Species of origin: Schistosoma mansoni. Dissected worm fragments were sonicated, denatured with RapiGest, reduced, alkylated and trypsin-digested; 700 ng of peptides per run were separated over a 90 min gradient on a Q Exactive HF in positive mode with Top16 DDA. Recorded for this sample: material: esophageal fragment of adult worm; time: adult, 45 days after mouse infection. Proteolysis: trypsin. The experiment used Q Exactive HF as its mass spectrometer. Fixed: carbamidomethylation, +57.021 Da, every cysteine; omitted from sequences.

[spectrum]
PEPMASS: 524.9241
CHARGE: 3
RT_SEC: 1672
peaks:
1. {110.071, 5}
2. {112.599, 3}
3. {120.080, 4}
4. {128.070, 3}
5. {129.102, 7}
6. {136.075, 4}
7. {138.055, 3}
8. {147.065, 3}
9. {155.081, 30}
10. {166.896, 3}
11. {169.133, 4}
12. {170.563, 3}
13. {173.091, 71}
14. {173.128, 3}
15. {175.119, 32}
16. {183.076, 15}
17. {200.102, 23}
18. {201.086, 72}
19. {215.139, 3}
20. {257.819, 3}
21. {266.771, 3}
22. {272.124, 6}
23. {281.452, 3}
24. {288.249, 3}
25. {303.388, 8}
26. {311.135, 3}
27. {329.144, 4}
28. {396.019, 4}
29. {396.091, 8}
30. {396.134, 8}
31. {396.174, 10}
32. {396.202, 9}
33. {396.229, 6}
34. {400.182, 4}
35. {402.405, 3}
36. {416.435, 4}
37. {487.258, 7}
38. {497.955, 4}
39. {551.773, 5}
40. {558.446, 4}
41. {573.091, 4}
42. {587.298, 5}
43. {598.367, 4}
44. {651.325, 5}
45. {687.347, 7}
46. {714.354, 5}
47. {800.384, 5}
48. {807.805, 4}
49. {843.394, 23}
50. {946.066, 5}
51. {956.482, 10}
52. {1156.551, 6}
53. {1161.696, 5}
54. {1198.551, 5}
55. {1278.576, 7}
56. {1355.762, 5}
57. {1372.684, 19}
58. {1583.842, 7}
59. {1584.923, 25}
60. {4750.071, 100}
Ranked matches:
1) AEAQAEIEAERAER (high, 99%)
Elemental formula: C63H105N21O26
Calculated monoisotopic mass: 1571.7540 Da
Share of listed intensity explained: 49%
Order taken from the database: A1-E2, I7-R11, A12-E13
Matched peaks:
- 201.086: b2
- 173.091: a2
- 175.119: y1
- 200.102: internal AQ
- 843.394: y7-NH3
- 1372.684: y12
- 183.076: b2-H2O
- 956.482: y8-NH3
- 487.258: y8++
- 272.124: b3
- 1156.551: y10-NH3
- 1198.551: b11
- 651.325: y11++
- 587.298: y10++
- 714.354: y6-NH3
- 551.773: y9++
- 329.144: internal EAQ
- 400.182: b4
- 311.135: internal EAQ-H2O